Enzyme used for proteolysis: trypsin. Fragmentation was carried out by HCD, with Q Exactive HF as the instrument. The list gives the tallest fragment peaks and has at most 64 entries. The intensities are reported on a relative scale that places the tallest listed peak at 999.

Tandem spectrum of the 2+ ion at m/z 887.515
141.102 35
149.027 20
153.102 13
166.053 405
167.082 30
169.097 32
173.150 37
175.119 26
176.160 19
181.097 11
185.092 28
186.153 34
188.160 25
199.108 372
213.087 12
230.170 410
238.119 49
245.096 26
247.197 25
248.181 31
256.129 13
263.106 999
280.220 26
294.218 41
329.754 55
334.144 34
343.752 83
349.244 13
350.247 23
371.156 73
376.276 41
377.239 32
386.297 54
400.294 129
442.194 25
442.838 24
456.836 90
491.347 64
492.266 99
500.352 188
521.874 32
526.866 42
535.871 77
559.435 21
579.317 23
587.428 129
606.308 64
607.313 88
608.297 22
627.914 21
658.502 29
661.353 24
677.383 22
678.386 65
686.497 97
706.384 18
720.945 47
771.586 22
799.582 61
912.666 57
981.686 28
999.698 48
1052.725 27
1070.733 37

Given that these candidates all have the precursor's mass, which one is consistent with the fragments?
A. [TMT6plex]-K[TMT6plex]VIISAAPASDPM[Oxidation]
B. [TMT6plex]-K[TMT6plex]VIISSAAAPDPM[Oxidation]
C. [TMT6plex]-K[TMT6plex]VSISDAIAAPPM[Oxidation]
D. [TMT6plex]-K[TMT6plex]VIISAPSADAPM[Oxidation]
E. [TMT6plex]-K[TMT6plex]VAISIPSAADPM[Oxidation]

D - [TMT6plex]-K[TMT6plex]VIISAPSADAPM[Oxidation]. b and y ions with a match: 9 for A, 7 for B, 4 for C, 12 for D and 7 for E.

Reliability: high
Ions assigned: y(2) 263.106 | whole tag 230.170 | y(1) 166.053 | y(2)-CH4SO 199.108 | b(1) 587.428 | b(2) 686.497 | b(6)²⁺ 535.871 | internal PSAD 371.156 | b(3) 799.582 | b(4) 912.666 | internal SAP-H2O 238.119 | b(5) 999.698 | b(10)²⁺ 720.945 | b(6)-H2O²⁺ 526.866 | b(6) 1070.733 | internal AP-CO 141.102 | y(3) 334.144 | internal AP 169.097 | internal PS-H2O 167.082 | a(2) 658.502 | b(5)-H2O 981.686 | internal PS 185.092 | b(6)-H2O 1052.725 | y(2)-H2O 245.096 | internal PSADA 442.194 | a(3) 771.586 | a(1) 559.435 | b(8)²⁺ 627.914 | internal SAP 256.129